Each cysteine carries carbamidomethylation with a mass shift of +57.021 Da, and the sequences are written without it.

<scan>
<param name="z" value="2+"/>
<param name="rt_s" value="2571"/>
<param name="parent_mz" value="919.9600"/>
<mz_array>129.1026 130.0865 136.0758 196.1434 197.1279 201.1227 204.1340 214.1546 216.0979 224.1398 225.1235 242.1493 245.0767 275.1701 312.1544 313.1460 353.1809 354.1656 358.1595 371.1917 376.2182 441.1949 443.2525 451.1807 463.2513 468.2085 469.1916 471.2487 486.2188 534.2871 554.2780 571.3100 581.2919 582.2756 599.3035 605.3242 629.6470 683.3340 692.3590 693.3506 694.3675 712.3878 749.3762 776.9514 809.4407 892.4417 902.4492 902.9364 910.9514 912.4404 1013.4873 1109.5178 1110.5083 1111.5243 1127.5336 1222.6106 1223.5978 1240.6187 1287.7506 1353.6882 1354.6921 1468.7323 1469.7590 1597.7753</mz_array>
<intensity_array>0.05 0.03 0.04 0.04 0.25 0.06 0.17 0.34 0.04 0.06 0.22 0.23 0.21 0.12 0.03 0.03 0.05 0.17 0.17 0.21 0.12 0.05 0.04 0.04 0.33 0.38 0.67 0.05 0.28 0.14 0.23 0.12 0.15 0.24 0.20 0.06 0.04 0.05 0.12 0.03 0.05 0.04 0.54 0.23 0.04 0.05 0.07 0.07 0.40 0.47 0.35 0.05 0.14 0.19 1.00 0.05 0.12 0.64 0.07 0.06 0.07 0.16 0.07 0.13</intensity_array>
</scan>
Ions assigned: y1-H2O 129.1026 | y1-NH3 130.0865 | Imm-Y 136.0758 | y2 204.1340 | a2 214.1546 | int(NT) 216.0979 | b2-H2O 224.1398 | b2-NH3 225.1235 | b2 242.1493 | int(ED) 245.0767 | y3 275.1701 | b3-H2O 353.1809 | b3-NH3 354.1656 | int(LED) 358.1595 | b3 371.1917 | y4 376.2182 | y5 463.2513 | b4-H2O 468.2085 | b4-NH3 469.1916 | b4 486.2188 | y6 534.2871 | a5 571.3100 | b5-H2O 581.2919 | b5-NH3 582.2756 | b5 599.3035 | y7 605.3242 | y8 692.3590 | b6-H2O 694.3675 | b6 712.3878 | y9 749.3762 | precursor-H2O++ 910.9514 | y10 912.4404 | y11 1013.4873 | y12-H2O 1109.5178 | y12-NH3 1110.5083 | y12 1127.5336 | y13-H2O 1222.6106 | y13-NH3 1223.5978 | y13 1240.6187 | y14 1353.6882 | y14 iso1 1354.6921 | y15 1468.7323 | y16 1597.7753
Sequence: QLEDIINTYGSAASTAGK [99%]
PTMs: none; Precursor error: -0.2 ppm; Intensity explained: 84%; Protein's organism: Homo sapiens; Observed mass: 1837.905 Da; Order taken from the database: Q1-L2, G17-K18

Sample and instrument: The analysed material came from Homo sapiens. Digestion protease: trypsin. The method of fragmentation was HCD.